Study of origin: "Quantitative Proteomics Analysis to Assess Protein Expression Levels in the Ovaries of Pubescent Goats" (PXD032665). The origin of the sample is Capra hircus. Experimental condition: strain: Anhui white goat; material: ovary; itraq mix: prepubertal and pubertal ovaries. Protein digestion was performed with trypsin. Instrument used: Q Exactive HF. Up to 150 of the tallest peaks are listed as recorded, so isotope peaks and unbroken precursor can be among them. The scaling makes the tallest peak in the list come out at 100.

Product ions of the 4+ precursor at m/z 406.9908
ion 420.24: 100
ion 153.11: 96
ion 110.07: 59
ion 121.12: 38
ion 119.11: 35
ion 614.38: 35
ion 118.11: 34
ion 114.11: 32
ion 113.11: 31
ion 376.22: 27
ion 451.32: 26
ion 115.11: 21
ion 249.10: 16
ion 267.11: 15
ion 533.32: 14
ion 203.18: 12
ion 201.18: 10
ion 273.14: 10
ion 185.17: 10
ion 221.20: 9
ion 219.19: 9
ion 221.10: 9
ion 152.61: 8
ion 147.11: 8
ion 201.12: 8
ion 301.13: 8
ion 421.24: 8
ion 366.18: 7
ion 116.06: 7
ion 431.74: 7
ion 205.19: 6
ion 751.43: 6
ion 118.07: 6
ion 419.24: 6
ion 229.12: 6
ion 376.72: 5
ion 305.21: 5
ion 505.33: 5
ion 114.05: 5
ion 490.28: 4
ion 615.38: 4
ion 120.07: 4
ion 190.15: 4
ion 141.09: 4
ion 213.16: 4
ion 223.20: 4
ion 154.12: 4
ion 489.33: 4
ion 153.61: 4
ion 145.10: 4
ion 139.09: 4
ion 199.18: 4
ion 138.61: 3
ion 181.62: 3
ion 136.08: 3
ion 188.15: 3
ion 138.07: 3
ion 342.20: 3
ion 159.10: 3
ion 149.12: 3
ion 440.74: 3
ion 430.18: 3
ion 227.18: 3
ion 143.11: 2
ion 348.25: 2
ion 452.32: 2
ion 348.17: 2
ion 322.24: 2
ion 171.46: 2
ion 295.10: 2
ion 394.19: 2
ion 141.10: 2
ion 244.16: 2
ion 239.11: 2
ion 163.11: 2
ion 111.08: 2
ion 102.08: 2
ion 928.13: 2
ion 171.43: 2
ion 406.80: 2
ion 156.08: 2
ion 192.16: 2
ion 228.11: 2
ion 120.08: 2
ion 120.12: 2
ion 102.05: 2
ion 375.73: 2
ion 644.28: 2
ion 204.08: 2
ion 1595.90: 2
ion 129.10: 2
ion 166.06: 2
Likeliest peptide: [+304.2054]-DILVEHYK[+304.2054]
Conf.: 99%
Chemical formula: C61[13C]14H121N17[15N]2O20 | Calculated monoisotopic mass: 1623.9446 Da | Matched intensity: 64% | Bonds covered: 7 of 7 | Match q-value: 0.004 | Order not shown by the fragments: none
Ions assigned: Imm-E = 102.05; Imm-H = 110.07; Imm-H M+1 = 111.08; tag reporter = 113.11; tag reporter = 114.11; tag reporter = 115.11; tag reporter = 118.11; tag reporter = 119.11; tag reporter = 120.12; tag reporter = 121.12; Imm-Y = 136.08; int(IL-28) = 199.18; int(IL) = 227.18; int(EH-28) = 239.11; int(EH-18) = 249.10; int(EH) = 267.11; int(HY-28) = 273.14; int(HY) = 301.13; cleaved tag = 305.21; int(LVE) = 342.20; int(VEH-18) = 348.17; int(VEH) = 366.18; y3^2 = 376.22; y3^2 M+1 = 376.72; b1 = 420.24; b1 M+1 = 421.24; y4-18^2 = 431.74; y4^2 = 440.74; y1 = 451.32; y1 M+1 = 452.32; y5^2 = 490.28; a2 = 505.33; b2 = 533.32; y2 = 614.38; y2 M+1 = 615.38; y3 = 751.43